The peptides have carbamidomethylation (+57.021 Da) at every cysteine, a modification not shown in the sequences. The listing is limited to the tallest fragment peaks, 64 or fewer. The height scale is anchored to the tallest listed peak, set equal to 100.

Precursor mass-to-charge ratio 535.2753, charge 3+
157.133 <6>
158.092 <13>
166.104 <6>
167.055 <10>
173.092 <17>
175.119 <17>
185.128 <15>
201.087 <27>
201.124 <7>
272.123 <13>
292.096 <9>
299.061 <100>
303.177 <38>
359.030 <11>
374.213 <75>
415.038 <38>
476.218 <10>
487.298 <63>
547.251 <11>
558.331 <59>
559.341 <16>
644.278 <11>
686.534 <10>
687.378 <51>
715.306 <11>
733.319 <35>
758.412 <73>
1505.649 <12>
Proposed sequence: SGM(ox)LAADAIAEALAAGR
Conf.: firm
Mods: oxidation on M3; Theoretical neutral mass: 1602.8036 Da; Error: +0.3 ppm; Share of listed intensity explained: 73%; Bond coverage: 11 of 16; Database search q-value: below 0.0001; Source protein: Electron transfer flavoprotein-ubiquinone oxidoreductase (PA2953, Q9HZP5); Protein positions: 346-362; Neutral mass: 1602.804 Da
Interpreted peaks:
157.133	internal LA-28
158.092	y1-17
173.092	internal AE-28
175.119	y1
185.128	internal LA
201.087	internal AE
272.123	internal AEA
292.096	b3
303.177	y3
374.213	y4
476.218	b5
487.298	y5
547.251	b6
558.331	y6
644.278	b7-18
687.378	y7
715.306	b8-18
733.319	b8
758.412	y8

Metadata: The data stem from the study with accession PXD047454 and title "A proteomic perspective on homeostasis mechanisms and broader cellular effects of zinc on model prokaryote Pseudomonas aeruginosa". The analysed material came from Pseudomonas aeruginosa PAO1. Conditions of this sample: material: cells; medium: M9 minimal medium; time: 16 h (mid-log phase). Digested with trypsin. Instrument used: Q Exactive.